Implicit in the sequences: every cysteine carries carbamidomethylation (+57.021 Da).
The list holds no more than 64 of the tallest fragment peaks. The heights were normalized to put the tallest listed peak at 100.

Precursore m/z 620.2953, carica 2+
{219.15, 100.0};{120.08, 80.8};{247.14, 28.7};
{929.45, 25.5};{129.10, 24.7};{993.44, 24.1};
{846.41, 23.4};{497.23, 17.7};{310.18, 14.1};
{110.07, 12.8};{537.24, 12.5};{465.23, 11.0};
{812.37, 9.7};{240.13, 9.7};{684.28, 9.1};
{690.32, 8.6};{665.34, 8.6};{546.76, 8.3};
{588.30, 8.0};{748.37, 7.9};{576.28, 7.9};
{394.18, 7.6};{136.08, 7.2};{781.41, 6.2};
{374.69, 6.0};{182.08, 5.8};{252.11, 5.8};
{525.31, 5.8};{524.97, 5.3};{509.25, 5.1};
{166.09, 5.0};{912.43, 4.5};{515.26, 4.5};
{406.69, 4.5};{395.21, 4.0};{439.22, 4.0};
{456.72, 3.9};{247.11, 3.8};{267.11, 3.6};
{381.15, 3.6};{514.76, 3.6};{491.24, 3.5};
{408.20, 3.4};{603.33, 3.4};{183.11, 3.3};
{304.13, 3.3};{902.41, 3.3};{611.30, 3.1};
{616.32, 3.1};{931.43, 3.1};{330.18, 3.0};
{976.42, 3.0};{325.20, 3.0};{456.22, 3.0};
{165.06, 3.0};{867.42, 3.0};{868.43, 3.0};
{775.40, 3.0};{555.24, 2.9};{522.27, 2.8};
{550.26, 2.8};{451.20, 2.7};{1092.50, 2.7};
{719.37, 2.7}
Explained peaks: 182.08 [y1 +Y]; 310.18 [y2 +K]; 439.22 [y3 +E]; 576.28 [y4 +H]; 690.32 [y5 +N]; 846.41 [y7 +GV]; 993.44 [y8 +M[+15.9949]]; 497.23 [y8++]; 546.76 [y9++ +V]; 247.14 [b2 +FV]; 394.18 [b3 +M[+15.9949]]; 451.20 [b4 +G]; 550.26 [b5 +V]; 929.45 [y8-CH4SO]; 976.42 [y8-NH3]; 465.23 [y8-CH4SO++]; 514.76 [y9-CH4SO++]; 330.18 [b3-CH4SO]; 219.15 [a2]; 522.27 [a5]; 588.30 [precursor-CH4SO++]; 247.11 [internal-VM[+15.9949]]; 252.11 [internal-NH]; 267.11 [internal-HE]; 304.13 [internal-VM[+15.9949]G]; 381.15 [internal-NHE]; 408.20 [internal-GVNH]; 509.25 [internal-NHEK]; 110.07 [Imm-H]; 120.08 [Imm-F]; 136.08 [Imm-Y]; 515.26 [y9-CH4SO++ M+1]
Peptide call: FVM[+15.9949]GVNHEKY
Posterior probability: 0.99
Calculated mass: 1238.5754 Da
Error: +0.5 ppm
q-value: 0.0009
Protein's organism: Homo sapiens
Termini: one end was not made by the enzyme

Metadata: Taxon: Homo sapiens. Digest: chymotrypsin. Which instrument and fragmentation? Q Exactive Plus and HCD.